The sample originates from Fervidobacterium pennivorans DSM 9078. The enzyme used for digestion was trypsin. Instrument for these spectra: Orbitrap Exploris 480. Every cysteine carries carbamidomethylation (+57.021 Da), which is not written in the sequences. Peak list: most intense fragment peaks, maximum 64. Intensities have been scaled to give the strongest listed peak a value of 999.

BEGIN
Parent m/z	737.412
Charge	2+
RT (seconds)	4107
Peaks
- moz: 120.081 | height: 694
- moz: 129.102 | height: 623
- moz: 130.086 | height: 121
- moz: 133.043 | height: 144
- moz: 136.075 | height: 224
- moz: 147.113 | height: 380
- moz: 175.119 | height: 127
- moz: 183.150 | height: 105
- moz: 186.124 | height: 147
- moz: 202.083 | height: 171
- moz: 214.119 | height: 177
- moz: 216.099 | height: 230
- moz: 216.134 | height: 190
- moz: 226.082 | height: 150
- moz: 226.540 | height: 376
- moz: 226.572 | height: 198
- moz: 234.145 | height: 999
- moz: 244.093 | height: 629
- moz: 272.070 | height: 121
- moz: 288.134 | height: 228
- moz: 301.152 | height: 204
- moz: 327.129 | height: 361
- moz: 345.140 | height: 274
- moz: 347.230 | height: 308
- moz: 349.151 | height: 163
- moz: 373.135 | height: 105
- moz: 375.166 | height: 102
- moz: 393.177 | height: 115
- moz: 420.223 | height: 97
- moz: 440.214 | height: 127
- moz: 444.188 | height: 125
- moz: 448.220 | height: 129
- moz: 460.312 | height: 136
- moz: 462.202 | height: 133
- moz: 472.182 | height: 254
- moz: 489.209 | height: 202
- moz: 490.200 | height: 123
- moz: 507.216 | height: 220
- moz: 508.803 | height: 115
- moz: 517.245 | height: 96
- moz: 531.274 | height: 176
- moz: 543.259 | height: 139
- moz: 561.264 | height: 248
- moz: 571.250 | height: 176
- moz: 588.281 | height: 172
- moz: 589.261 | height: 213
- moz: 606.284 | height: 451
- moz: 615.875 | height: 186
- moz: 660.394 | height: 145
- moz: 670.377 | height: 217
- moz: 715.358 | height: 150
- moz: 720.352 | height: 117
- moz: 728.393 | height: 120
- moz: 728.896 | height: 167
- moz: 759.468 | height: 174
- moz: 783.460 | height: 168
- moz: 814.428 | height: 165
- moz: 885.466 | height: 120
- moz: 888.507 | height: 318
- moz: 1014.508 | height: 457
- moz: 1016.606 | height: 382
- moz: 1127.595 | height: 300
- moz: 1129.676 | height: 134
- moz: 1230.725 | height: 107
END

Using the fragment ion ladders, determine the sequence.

A precursor at m/z 737.412 with charge 2+ means a neutral mass of 1472.809 Da.

y ladder as read from the C-terminus, with water plus a proton (19.018) as the base:
y1 147.113: +128.095 = K
y2 234.145: +87.032 = S
y3 347.230: +113.085 = L/I
y4 460.312: +113.082 = L/I
y6 660.394: +200.082 = a gap that could be A + E
y7 759.468: +99.074 = V
y8 888.507: +129.039 = E
y9 1016.606: +128.099 = K
y10 1129.676: +113.070 = L/I
y11 1230.725: +101.049 = T
Last y ion to whole peptide (MH+): 243.09 = a gap that could be D + Q, or E + N, or G + W

b ions, from the N-terminus, starting at a proton (1.007):
b2 244.093: +243.086 = a gap that could be D + Q, or E + N, or G + W
b3 345.140: +101.047 = T
b? 715.358: +370.218 = a gap of unknown composition
b? 814.428: +99.070 = V
b? 885.466: +71.038 = A
b? 1014.508: +129.042 = E
b? 1127.595: +113.087 = L/I
From the final b ion to the full peptide (MH+, water subtracted): 328.21 = a gap of unknown composition

Combined: [243.086]TLKEVAELLSK. These steps give only the mass of each gap. Leu and Ile weigh the same, so both are written L.

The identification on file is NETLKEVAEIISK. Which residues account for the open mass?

The gap of 243.086 is NE, calculated 243.086.
The whole peptide comes to 1472.809 Da, against 1472.809 measured.

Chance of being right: 0.99
Annotated peaks: y1-18 (129.102) | y1-17 (130.086) | y1 (147.113) | a2 (216.099) | y2-18 (216.134) | b2-18 (226.082) | y2 (234.145) | b2 (244.093) | b3-18 (327.129) | b3 (345.140) | y3 (347.230) | b4-18 (440.214) | y4 (460.312) | y9^2 (508.803) | y11^2 (615.875) | y6 (660.394) | b6 (715.358) | p-17^2 (728.896) | y7 (759.468) | b7 (814.428) | b8 (885.466) | y8 (888.507) | b9 (1014.508) | y9 (1016.606) | b10 (1127.595) | y10 (1129.676) | y11 (1230.725)